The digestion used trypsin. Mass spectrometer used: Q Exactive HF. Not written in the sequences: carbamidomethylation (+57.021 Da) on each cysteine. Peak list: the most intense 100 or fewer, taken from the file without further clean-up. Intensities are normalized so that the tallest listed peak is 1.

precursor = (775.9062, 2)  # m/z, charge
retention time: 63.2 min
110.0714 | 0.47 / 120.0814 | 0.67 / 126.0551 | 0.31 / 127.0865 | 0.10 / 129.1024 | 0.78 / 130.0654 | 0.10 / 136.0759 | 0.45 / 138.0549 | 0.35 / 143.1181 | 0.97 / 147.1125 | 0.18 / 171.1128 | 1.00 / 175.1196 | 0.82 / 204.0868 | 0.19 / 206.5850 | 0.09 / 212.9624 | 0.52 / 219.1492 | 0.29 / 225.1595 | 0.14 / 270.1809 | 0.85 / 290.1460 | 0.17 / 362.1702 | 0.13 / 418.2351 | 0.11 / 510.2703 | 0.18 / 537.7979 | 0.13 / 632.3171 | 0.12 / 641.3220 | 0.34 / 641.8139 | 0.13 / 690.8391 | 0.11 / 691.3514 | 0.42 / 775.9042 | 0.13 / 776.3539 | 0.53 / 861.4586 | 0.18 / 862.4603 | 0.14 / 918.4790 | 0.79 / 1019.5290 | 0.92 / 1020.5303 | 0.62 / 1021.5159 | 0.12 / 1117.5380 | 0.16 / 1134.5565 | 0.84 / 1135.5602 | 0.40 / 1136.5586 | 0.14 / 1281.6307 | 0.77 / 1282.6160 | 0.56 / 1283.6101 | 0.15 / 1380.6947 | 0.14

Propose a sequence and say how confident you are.
GIVFDTGGLCIKDR
Assignment confidence: 99%

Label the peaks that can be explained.
120.0814 imm F, 143.1181 a2, 171.1128 b2, 175.1196 y1, 270.1809 b3, 290.1460 y2, 362.1702 internal VFD, 418.2351 y3, 510.2703 y9^2, 632.3171 y11-H2O^2, 641.3220 y11^2, 690.8391 y12^2, 691.3514 y5, 775.9042 parent^2, 861.4586 y7, 862.4603 y7+i, 918.4790 y8, 1019.5290 y9, 1020.5303 y9+i, 1117.5380 y10-NH3, 1134.5565 y10, 1135.5602 y10+i, 1136.5586 y10+2i, 1281.6307 y11, 1380.6947 y12

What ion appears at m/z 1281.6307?
It is y11 at m/z 1281.6307: the last 11 residues (FDTGGLCIKDR), charge 1+.

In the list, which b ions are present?
b2 and b3.

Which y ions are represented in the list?
y1, y2, y3, y5, y7, y8, y9, y10, y11 and y12.

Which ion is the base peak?
m/z 171.1128 is b2: the first 2 residues (GI), charge 1+.